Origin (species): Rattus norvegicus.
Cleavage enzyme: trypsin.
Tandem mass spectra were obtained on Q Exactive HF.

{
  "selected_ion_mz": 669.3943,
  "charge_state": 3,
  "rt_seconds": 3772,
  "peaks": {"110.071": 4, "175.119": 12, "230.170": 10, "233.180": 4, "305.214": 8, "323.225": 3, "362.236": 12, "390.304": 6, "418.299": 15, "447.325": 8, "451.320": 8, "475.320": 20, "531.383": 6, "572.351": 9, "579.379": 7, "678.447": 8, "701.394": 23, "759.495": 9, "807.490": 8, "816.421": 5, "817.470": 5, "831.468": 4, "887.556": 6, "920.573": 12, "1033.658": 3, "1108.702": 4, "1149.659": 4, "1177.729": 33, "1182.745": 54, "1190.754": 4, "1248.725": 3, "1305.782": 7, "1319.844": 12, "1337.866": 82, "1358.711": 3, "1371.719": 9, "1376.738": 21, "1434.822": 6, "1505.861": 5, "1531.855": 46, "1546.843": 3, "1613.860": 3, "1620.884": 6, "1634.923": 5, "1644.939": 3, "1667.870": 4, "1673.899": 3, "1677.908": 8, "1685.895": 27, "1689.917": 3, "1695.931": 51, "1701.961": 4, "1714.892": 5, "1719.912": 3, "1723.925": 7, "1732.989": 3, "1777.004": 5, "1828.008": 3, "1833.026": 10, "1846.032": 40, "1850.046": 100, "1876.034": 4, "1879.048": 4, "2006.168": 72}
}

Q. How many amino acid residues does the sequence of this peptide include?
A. 12 residues long.

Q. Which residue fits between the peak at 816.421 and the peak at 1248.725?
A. Between the peaks lies a gap of 432.304, matching lysine (K) with a TMTpro tag, for which the residue mass is 432.302.

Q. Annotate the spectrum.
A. {"175.119": "y1", "572.351": "y5", "701.394": "y6", "816.421": "y7", "1248.725": "y8", "1531.855": "y10", "1644.939": "y11", "362.236": "b1", "475.320": "b2", "1190.754": "b5", "1305.782": "b6", "1434.822": "b7", "1505.861": "b8", "817.470": "b9^2", "1732.989": "b10", "447.325": "a2", "2006.168": "precursor", "305.214": "intact tag"}

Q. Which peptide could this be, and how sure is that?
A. [TMTpro]-GIPWK[TMTpro]DEAQVVR
Match confidence: 0.99